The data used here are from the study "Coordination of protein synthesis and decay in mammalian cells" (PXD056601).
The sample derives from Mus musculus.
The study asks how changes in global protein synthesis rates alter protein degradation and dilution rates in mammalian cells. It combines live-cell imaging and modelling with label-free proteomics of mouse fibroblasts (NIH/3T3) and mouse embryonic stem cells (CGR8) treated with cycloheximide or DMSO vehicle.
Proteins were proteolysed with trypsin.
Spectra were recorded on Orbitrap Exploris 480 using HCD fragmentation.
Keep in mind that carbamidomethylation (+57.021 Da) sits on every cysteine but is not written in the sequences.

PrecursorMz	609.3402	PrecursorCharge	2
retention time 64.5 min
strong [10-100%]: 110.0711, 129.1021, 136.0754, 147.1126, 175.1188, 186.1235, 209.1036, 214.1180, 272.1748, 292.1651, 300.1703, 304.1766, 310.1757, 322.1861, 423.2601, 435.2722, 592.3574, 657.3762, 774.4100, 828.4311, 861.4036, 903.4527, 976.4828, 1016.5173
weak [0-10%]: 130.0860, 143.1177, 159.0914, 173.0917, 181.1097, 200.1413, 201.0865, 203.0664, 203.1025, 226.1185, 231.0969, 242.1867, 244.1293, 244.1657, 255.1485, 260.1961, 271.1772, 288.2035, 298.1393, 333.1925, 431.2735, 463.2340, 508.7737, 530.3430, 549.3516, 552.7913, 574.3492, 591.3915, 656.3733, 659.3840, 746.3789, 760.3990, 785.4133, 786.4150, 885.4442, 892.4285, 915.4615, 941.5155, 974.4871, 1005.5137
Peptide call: LKSEIEEELK
Estimated confidence: high, 90%
Chemical formula: C53H92N12O20
Calculated monoisotopic mass: 1216.6551 Da
Error: +8.8 ppm
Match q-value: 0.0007
Protein match: Bcl-2-like protein 13 (Bcl2l13, P59017)
Protein positions: 56-65
Taxon: Mus musculus
Residues whose order the peaks leave open: S3-E8
Labelled peaks:
y1-H2O: 129.1021
y1-NH3: 130.0860
y1: 147.1126
b2: 242.1867
y2: 260.1961
y9^2: 552.7913
y8: 976.4828